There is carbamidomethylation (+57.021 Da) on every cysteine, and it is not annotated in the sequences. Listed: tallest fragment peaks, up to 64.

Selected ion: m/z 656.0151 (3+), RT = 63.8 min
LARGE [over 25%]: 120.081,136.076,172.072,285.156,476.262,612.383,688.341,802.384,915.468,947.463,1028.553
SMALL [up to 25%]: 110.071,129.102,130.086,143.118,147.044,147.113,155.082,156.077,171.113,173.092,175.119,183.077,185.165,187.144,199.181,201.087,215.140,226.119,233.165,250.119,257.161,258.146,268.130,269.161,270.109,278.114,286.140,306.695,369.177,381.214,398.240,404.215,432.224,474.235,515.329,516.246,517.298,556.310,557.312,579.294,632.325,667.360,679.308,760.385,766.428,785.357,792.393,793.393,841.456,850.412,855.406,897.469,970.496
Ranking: {"MLHTLAVMVENDPGVLAR": "90%"}
Modified residues: none | Molecular formula: C85H144N24O25S2 | Monoisotopic mass: 1965.0176 Da | Precursor mass error: +3.0 ppm | Bonds covered: 8 of 17 | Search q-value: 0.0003 | Protein: Acetolactate synthase small subunit (ilvN, A0A857DJ95) | Location: 1-18 | Species: Dehalobacter restrictus | Precursor neutral mass: 1965.023 Da | Residues whose order the peaks leave open: M1-A6, N11-D12, G14-A17
Identified fragments:
- imm(H), 110.071
- y1+, 175.119
- y6++, 306.695
- y5+, 515.329
- y6+, 612.383
- b6+, 667.360
- b7+, 766.428
- y8+, 841.456
- b8+, 897.469
- y9+, 970.496
Likely also present: NGLLINPDFGPR, 2+, precursor 656.86. Ions: b2+ 172.072, b3+ 285.156, b4+ 398.240, y4+ 476.262, y6+ 688.341, y7+ 802.384, y8+ 915.468, y9+ 1028.553

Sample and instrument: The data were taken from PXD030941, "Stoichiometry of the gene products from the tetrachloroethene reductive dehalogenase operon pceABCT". The sample was prepared from Dehalobacter restrictus. Cell-free extracts and soluble and membrane fractions from cultures grown on H2 with tetrachloroethene were analysed by discovery shotgun proteomics. These runs guided peptide selection for a targeted, heavy-peptide quantification. The protease used was trypsin. Fragmentation: HCD; instrument: Orbitrap Exploris 480.